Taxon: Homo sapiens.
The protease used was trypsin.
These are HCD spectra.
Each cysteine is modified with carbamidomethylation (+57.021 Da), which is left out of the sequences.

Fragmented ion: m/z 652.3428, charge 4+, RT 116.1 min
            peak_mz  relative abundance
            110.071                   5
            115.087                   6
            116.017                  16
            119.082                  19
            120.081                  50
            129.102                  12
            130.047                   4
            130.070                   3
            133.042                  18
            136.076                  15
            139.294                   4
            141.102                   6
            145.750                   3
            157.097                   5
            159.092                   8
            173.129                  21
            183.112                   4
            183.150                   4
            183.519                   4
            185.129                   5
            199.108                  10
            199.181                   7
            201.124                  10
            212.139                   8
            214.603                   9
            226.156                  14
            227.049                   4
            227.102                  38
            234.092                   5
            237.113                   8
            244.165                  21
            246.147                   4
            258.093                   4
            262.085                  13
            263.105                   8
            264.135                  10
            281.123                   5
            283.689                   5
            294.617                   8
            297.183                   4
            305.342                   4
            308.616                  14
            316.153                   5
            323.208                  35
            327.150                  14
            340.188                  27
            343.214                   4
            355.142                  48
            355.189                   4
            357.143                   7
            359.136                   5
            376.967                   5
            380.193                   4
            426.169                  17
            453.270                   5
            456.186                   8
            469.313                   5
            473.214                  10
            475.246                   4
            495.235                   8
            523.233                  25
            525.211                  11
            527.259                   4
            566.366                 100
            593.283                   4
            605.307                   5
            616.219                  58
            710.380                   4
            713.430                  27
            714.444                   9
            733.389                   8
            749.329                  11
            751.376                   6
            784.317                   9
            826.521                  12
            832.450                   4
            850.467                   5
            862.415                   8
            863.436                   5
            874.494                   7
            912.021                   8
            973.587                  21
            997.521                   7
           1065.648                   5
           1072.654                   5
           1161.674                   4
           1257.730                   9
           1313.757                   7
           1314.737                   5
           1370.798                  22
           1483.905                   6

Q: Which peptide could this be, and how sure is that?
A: TCPPCPAPELLGGPSVFLFPPKPK
Confidence: very high

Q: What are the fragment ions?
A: imm. F at 120.081, y1-H2O at 129.102, imm. C(cam) at 133.042, y2-H2O at 226.156, a2 at 234.092, y2 at 244.165, b2 at 262.085, y5²⁺ at 283.689, internal-PPK at 323.208, internal-PEL at 340.188, internal-CPP at 355.142, b3 at 359.136, internal-PELL at 453.270, b4 at 456.186, y4 at 469.313, internal-PPCPA at 523.233, y5 at 566.366, b5 at 616.219, y6 at 713.430, b7 at 784.317, y7 at 826.521, y17²⁺ at 912.021, y8 at 973.587, y9 at 1072.654, y12 at 1313.757, y13 at 1370.798